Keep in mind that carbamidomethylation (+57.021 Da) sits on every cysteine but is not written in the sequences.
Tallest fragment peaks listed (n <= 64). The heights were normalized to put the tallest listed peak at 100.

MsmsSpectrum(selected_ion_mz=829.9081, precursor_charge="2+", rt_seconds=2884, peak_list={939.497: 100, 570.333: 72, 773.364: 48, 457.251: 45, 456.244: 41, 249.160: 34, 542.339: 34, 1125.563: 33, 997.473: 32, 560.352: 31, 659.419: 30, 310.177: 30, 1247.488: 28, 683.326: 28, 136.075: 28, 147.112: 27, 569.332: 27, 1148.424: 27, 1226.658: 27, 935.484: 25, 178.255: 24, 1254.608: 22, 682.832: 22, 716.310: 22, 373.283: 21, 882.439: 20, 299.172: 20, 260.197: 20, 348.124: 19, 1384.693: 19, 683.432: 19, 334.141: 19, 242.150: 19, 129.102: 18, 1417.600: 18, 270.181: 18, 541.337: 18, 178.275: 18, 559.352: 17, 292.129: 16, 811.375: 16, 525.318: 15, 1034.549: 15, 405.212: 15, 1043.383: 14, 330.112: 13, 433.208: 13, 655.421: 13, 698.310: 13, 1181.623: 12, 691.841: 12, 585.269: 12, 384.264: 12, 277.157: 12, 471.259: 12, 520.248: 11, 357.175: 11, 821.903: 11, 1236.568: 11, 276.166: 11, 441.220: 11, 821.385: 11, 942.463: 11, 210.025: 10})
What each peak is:
y(1): 147.11
y(2): 310.18
y(3): 441.22
y(5): 698.31
y(7): 882.44
y(8): 997.47
y(9): 1125.56
y(10): 1254.61
y(11)²⁺: 691.84
y(12)²⁺: 773.36
b(2): 277.16
b(3): 405.21
y(1)-H2O: 129.10
y(7)-NH3²⁺: 433.21
y(11)-H2O²⁺: 682.83
y(11)-NH3²⁺: 683.33
a(2): 249.16
parent-NH3²⁺: 821.39
immonium Y: 136.08
Candidate peptides:
* LYQEKDALQEMYK, probability 99%
Mods: none
Calculated mass: 1657.8022 Da
Precursor error: -0.3 ppm
Explained intensity: 30%
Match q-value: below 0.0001
Observed mass: 1657.802 Da
Further peaks fit a co-eluting peptide: DMTMFVTASKDNTAK (2+), giving b(3) 348.12, y(9) 935.48, y(10) 1034.55, y(11) 1181.62

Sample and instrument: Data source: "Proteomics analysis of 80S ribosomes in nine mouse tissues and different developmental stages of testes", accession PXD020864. Taxonomy: Mus musculus. Experimental condition: material: kidney; time: adult; extract: 80S ribosome (monosome) proteins. The peptides result from digestion with trypsin. Fragment spectra were generated by HCD and measured on Orbitrap Fusion Lumos.